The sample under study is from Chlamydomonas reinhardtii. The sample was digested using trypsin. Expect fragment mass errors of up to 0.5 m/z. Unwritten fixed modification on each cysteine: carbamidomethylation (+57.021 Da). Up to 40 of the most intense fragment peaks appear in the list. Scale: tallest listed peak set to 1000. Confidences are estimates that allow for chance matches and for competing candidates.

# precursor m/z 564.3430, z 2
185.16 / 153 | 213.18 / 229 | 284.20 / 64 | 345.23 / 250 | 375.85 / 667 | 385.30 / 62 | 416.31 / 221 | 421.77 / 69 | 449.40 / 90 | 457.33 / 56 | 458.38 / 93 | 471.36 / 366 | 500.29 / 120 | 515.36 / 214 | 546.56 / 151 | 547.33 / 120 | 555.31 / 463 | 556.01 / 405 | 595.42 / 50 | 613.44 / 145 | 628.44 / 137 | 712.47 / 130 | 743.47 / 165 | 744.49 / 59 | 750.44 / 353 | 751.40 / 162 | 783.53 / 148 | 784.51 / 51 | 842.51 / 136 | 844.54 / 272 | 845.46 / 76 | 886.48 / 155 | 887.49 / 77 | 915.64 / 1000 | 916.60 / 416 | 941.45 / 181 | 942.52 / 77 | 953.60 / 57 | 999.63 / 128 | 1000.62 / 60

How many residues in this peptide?
The peptide has 11 residues.

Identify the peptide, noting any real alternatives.
LVATDIVAGLR - 0.99

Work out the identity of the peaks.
{"345.23": "y3", "416.31": "y4", "515.36": "y5", "628.44": "y6", "743.47": "y7", "844.54": "y8", "915.64": "y9", "458.38": "y9++", "213.18": "b2", "284.20": "b3", "385.30": "b4", "500.29": "b5", "613.44": "b6", "712.47": "b7", "783.53": "b8", "953.60": "b10", "449.40": "y9-H2O++", "595.42": "b6-H2O", "185.16": "a2", "555.31": "prec-H2O++", "744.49": "y7 M+1", "784.51": "b8 M+1", "845.46": "y8 M+1", "916.60": "y9 M+1"}

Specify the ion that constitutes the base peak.
The ion observed at m/z 915.64 is y9. It represents the last 9 residues (ATDIVAGLR), charge 1+.

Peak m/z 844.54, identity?
m/z 844.54 = y8; the last 8 residues (TDIVAGLR), charge 1+.

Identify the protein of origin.
tRNA:m(4)X modification enzyme TRM13 (CHLRE_16g654992v5, A0A2K3CT40), residues 341 to 351.